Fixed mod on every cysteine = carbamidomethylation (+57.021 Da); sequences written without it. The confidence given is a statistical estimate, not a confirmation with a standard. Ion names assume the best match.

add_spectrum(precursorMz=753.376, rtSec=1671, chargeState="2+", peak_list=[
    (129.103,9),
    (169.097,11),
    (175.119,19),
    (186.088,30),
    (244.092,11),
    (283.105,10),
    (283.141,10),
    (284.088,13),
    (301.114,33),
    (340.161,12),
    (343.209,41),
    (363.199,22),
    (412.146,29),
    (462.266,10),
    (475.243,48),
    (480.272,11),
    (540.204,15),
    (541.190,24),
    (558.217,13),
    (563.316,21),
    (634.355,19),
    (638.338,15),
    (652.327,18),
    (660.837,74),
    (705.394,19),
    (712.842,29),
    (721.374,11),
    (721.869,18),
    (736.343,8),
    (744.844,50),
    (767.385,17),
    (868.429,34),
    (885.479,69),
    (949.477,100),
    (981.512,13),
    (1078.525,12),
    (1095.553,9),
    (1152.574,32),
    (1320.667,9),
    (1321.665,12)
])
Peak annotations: y1+ 175.119, y3+ 343.209, y4+ 480.272, y7+ 767.385, y9+ 981.512, y10+ 1095.553, y11+ 1152.574, y13+ 1320.667, y13++ 660.837, b2+ 186.088, b3+ 283.141, y10-NH3+ 1078.525, y13-NH3++ 652.327, int. NPAG 340.161, y13+ isotope 1321.665
Shortlist:
1) ANPAGNLTESAHPAR: confident
Monoisotopic mass: 1504.7383 Da | Bond coverage: 9 of 14 | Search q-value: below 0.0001 | Protein: Nucleolar protein 10 (Esi_0236_0008, D7FSK9) | Order not fixed by the main ion series: A1-N2, L7-T8, E9-A11, P13-A14
Probable second peptide in the scan: QGDQEPM[Oxidation]AATVSTR (2+, m/z 753.85): b3+ 301.114, y3+ 363.199, y4+ 462.266, b5+ 558.217, y5+ 563.316, y6+ 634.355, y7+ 705.394, y9+ 949.477

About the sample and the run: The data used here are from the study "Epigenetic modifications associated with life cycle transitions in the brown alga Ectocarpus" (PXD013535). Sample origin: Ectocarpus siliculosus. Recorded for this sample: strain: Ec32; material: histones from isolated nuclei; extract: acid-extracted histones, SDS-PAGE gel band, protease digest. Digestion was done with trypsin. MS/MS on Q Exactive HF-X, fragmentation by HCD.